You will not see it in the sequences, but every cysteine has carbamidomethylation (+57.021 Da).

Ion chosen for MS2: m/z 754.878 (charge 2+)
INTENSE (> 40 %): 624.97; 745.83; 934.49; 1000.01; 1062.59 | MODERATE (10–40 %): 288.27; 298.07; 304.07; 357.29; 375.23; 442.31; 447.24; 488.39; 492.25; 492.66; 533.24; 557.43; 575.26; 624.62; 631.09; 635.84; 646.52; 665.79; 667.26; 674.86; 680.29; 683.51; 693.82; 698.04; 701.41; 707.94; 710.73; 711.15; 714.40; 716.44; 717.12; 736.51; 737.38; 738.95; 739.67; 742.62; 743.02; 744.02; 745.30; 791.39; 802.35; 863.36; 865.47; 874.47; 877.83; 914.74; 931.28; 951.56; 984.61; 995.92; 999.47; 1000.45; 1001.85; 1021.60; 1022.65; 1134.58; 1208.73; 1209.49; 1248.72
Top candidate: LFWQAM(+15.99)DLIAER
Match probability: 99%
Modifications: oxidation on M6; Formula: C69H105N17O19S; Calculated mass: 1507.7493 Da; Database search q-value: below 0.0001; Precursor neutral mass: 1507.741 Da
Fragment matches: 304.07 = y2, 375.23 = y3, 447.24 = b3, 488.39 = y4, 575.26 = b4, 624.97 = y10++, 716.44 = y6, 745.83 = precursor-H2O++, 863.36 = y7, 934.49 = y8, 1021.60 = b8, 1062.59 = y9, 1134.58 = b9, 1248.72 = y10

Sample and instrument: Source organism: Prymnesium parvum. Sample details: strain: 12B1; material: lyophilized cell pellet; extract: tryptic peptides (urea/SDS lysate). The proteins were cleaved with trypsin. The instrument was Orbitrap Fusion, and the fragmentation method was CID. Fragment m/z values are accurate only to about 0.5.